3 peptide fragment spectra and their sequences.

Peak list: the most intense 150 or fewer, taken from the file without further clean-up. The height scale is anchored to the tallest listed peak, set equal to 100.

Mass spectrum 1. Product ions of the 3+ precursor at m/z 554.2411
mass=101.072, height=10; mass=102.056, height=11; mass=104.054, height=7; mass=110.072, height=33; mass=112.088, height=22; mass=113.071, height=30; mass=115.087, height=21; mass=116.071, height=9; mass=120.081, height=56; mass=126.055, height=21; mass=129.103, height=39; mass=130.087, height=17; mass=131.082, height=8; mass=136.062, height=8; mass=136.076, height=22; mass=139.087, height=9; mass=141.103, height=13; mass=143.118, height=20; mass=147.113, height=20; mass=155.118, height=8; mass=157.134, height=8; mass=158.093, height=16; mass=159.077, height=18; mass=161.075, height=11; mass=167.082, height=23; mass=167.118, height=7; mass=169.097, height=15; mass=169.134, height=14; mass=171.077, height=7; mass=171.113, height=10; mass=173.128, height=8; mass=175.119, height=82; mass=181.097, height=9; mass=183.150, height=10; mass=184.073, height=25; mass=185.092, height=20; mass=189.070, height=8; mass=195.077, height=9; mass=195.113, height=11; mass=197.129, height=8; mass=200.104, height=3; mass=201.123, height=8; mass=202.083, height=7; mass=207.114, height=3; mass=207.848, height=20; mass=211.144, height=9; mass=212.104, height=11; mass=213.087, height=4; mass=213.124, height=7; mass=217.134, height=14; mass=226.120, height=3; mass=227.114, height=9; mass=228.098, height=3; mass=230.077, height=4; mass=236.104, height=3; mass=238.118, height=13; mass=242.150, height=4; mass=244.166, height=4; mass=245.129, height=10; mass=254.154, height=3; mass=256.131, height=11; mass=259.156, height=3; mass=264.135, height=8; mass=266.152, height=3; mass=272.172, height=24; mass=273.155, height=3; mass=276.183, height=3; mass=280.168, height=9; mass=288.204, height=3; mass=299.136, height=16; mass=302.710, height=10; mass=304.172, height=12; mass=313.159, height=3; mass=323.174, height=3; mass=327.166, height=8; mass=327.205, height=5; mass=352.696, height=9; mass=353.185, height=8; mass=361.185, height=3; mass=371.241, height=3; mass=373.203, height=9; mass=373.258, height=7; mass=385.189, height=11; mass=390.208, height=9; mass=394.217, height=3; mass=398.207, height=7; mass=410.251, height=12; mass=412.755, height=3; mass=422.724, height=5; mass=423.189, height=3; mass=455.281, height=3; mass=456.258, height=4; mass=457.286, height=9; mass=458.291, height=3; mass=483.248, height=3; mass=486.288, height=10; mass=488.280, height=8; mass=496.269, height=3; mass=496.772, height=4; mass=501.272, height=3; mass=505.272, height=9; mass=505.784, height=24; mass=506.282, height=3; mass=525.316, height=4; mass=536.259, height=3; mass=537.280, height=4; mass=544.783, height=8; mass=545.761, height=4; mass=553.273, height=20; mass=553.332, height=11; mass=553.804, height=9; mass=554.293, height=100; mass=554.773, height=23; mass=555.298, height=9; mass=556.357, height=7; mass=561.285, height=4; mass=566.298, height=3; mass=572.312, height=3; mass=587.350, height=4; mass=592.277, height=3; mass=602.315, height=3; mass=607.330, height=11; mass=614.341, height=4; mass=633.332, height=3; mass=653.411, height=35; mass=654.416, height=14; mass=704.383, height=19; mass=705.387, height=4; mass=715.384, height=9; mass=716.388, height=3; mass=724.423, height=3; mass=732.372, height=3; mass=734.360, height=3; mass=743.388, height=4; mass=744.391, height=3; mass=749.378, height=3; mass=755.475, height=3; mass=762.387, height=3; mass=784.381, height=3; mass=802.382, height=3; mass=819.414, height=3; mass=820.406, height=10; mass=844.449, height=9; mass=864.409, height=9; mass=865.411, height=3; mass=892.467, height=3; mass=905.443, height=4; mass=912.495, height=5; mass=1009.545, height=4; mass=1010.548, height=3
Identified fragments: {"110.07": "imm(H)", "112.09": "imm(R-NH3)", "120.08": "imm(F)", "131.08": "a2", "158.09": "y1-NH3", "159.08": "b2", "175.12": "y1", "228.10": "b3-H2O", "272.17": "y2", "304.17": "y5²⁺", "352.70": "y6²⁺", "394.22": "y7-H3PO4²⁺", "422.72": "y8-H3PO4²⁺", "544.78": "y10-H3PO4²⁺", "607.33": "y5", "704.38": "y6", "705.39": "y6 isotope", "844.45": "y8-H3PO4"}
Ranking:
1. TGSNDPFGT(ph)PPHTPR [98%]
PTMs: phosphorylation on T9 | Share of listed intensity explained: 22% | Taxon: Neurospora crassa

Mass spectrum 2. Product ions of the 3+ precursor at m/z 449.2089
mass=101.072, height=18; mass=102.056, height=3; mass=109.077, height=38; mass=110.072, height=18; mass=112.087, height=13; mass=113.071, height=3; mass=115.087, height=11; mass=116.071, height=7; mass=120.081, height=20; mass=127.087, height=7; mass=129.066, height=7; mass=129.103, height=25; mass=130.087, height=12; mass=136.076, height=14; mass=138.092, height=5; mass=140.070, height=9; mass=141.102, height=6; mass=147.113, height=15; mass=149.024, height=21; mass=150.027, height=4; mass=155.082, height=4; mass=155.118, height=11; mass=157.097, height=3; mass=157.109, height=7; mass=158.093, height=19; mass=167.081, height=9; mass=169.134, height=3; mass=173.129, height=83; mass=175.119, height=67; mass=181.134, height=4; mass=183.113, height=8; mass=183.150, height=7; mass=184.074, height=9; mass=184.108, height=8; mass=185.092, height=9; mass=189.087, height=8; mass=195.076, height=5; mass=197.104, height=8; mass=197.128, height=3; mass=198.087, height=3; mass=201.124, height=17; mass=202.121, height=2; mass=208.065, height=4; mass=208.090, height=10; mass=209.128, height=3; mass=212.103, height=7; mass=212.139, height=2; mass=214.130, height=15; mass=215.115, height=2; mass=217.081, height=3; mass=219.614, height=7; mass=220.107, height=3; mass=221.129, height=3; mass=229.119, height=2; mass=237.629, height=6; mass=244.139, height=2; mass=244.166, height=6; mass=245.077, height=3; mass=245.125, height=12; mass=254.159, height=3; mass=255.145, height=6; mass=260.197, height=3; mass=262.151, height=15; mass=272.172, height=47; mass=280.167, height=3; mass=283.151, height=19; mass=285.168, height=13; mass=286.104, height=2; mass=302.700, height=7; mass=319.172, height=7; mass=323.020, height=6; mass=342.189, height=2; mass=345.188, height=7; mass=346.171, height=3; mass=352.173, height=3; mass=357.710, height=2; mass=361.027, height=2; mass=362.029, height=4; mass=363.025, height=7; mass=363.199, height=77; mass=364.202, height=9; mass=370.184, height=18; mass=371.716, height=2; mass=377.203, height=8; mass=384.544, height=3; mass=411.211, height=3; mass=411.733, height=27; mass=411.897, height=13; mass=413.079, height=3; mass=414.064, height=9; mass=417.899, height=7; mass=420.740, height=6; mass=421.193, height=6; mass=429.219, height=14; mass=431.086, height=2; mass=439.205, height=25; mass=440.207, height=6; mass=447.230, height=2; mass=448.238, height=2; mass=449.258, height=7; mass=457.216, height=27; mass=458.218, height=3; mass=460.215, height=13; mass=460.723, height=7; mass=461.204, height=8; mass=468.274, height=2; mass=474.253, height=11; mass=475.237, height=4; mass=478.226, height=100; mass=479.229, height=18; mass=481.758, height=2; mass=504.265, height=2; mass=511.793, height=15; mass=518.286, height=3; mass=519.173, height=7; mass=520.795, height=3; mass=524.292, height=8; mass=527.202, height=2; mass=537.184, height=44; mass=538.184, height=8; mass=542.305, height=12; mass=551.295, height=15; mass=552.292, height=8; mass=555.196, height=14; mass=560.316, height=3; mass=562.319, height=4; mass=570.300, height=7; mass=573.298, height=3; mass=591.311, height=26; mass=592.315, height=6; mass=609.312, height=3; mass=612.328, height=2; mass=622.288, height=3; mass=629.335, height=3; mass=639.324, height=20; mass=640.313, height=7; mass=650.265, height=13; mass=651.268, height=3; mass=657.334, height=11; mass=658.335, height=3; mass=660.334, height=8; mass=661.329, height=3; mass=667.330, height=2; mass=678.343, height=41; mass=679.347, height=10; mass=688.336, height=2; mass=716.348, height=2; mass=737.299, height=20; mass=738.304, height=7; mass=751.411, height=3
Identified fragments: {"112.09": "imm(R-NH3)", "157.11": "y1-H2O", "158.09": "y1-NH3", "173.13": "int SL-CO", "175.12": "y1", "183.11": "int SL-H2O", "189.09": "int TS", "197.10": "b2-NH3", "201.12": "int SL", "214.13": "b2", "217.08": "int DT", "229.12": "int ID", "244.14": "y2-H2O", "245.13": "y2-NH3", "262.15": "y2", "283.15": "b3-H3PO4", "345.19": "y3-H2O", "346.17": "y3-NH3", "363.20": "y3", "364.20": "y3 isotope", "370.18": "b4-H3PO4", "457.22": "b5-H3PO4", "458.22": "b5-H3PO4 isotope", "460.22": "y4-H2O", "461.20": "y4-NH3", "478.23": "y4", "479.23": "y4 isotope", "537.18": "b5-H2O", "538.18": "b5-H2O isotope", "555.20": "b5", "570.30": "b6-H3PO4", "573.30": "y5-H2O", "591.31": "y5", "592.32": "y5 isotope", "650.27": "b6-H2O", "651.27": "b6-H2O isotope", "657.33": "b7-H3PO4", "658.34": "b7-H3PO4 isotope", "660.33": "y6-H2O", "678.34": "y6", "679.35": "y6 isotope", "737.30": "b7-H2O", "738.30": "b7-H2O isotope"}
Ranking:
1. RGS(ph)SSLSIDTSR [85%]
2. RGSS(ph)SLSIDTSR [10%]
Positional isomers that this scan does not fully resolve.
PTMs: phosphorylation on S3 | Share of listed intensity explained: 50% | Taxon: Neurospora crassa

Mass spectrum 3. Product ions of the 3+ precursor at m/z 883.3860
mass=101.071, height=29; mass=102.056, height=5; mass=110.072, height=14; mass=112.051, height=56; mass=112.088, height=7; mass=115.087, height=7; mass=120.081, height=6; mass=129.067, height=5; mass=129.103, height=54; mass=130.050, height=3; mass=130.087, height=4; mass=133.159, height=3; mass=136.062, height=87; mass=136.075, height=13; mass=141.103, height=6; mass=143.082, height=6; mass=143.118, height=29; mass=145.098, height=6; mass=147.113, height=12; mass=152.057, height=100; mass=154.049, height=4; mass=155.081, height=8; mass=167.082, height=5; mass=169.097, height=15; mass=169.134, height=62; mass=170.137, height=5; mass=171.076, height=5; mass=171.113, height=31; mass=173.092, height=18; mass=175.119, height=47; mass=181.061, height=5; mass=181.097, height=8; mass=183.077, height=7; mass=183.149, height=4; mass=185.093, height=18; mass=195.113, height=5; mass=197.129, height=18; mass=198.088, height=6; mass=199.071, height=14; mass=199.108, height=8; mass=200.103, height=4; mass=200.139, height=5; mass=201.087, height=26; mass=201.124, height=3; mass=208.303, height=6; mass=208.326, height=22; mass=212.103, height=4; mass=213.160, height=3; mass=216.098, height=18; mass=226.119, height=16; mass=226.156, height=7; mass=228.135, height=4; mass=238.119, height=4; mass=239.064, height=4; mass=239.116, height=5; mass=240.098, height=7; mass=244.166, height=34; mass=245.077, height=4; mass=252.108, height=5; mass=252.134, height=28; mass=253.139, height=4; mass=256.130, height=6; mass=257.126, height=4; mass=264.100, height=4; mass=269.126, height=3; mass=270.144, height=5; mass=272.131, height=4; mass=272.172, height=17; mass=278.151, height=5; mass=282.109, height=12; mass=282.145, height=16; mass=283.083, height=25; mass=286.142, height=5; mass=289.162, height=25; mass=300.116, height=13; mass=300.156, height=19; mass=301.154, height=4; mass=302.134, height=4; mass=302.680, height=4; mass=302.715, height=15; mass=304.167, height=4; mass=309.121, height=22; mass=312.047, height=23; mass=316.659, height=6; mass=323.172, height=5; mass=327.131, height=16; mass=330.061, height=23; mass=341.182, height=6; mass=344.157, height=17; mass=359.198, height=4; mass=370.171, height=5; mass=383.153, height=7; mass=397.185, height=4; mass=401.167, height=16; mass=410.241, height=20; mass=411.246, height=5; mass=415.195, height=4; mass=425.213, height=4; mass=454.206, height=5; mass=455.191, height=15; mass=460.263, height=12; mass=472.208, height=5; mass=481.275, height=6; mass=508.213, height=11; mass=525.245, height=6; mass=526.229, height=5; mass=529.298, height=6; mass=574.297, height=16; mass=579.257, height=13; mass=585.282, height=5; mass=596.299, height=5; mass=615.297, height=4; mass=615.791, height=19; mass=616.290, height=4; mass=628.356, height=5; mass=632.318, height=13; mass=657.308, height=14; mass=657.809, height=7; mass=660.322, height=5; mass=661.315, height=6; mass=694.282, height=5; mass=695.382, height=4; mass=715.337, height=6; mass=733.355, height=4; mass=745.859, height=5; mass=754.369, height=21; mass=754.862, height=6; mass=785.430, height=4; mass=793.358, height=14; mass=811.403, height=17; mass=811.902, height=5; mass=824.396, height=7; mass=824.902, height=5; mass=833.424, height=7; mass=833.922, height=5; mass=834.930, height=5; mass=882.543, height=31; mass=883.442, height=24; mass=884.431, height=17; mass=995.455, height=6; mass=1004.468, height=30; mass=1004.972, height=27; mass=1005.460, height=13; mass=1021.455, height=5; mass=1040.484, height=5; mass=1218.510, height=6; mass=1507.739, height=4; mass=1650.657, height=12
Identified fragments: {"101.07": "a1", "102.06": "imm(E)", "112.09": "imm(R-NH3)", "175.12": "y1", "198.09": "b2-H2O", "199.07": "b2-NH3", "216.10": "b2", "316.66": "y5²⁺", "327.13": "b3-NH3", "344.16": "b3", "454.21": "b4-H2O", "455.19": "b4-NH3", "460.26": "y3", "525.25": "b5-H2O", "526.23": "b5-NH3", "615.79": "y11²⁺", "616.29": "y11²⁺ isotope", "632.32": "y5", "657.31": "y12-H3PO4²⁺", "657.81": "y12-H3PO4²⁺ isotope", "1004.47": "y20-H3PO4²⁺", "1004.97": "y20-H3PO4²⁺ isotope"}
Ranking:
1. QSQQAPGSGAMPPT(ph)PIGSEDGDRER [85%]
PTMs: phosphorylation on T14 | Share of listed intensity explained: 18% | Taxon: Neurospora crassa

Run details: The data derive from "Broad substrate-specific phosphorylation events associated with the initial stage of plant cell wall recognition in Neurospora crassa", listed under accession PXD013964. Species: Neurospora crassa. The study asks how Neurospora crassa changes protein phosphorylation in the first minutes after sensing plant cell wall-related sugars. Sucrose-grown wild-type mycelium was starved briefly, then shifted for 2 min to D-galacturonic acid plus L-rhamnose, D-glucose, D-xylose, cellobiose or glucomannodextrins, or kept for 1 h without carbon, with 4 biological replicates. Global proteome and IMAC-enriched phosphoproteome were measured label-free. Protein cleavage by trypsin. The instrument used was Q Exactive.